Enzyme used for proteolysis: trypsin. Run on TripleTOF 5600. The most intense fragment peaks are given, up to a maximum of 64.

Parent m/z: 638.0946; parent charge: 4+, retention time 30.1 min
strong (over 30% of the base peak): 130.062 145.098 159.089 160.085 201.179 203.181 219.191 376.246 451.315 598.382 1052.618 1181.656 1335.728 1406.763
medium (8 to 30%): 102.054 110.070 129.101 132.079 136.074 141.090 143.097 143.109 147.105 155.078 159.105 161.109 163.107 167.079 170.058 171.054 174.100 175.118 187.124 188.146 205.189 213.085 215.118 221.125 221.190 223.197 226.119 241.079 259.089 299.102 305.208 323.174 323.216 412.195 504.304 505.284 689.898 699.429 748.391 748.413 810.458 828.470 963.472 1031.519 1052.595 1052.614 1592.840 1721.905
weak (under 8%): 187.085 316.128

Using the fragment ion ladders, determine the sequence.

Precursor neutral mass is 2548.349 Da (m/z 638.0946, charge state 4+).

y ions read from the C-terminal end; the starting point is water plus a proton (19.018):
y1 451.315: +432.297 = K(+304.21)
y2 598.382: +147.067 = F
y3 699.429: +101.047 = T
y4 828.470: +129.041 = E
Step from the last y ion to MH+: 1720.89 = a gap, not read here

For the b series, read from the N-terminus and start from a proton (1.007):
b1 376.246: +375.239 = A with the terminal +304.21
b2 505.284: +129.038 = E
b4 1052.618: +547.334 = perhaps D + K(+304.21) (order unknown)
b5 1181.656: +129.038 = E
b7 1335.728: +154.072 = perhaps G + P (order unknown)
b8 1406.763: +71.035 = A
b9 1592.840: +186.077 = W

Between the cleavages of b 1592.840 and y 828.470, by the precursor mass: 129.05 = E

The steps fix [iTRAQ8plex]-AE{547.334}E{154.072}AWEETFK[iTRAQ8plex], where a mass stands for residues that they leave open.

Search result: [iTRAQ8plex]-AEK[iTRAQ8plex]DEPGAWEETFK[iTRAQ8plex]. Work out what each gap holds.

Gap 547.334 -> K[iTRAQ8plex]D (547.327)
Gap 154.072 -> PG (154.074)
Whole peptide: calculated 2548.358 Da, measured 2548.349.

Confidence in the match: 0.99
Identified fragments:
| m/z | ion |
|---|---|
| 451.315 | y(1) |
| 598.382 | y(2) |
| 699.429 | y(3) |
| 828.470 | y(4) |
| 376.246 | b(1) |
| 505.284 | b(2) |
| 1052.618 | b(4) |
| 1181.656 | b(5) |
| 1335.728 | b(7) |
| 1406.763 | b(8) |
| 1592.840 | b(9) |
| 810.458 | y(4)-H2O |
| 412.195 | internal PGAW |
| 102.054 | imm E |
| 159.089 | imm W |
| 305.208 | intact tag |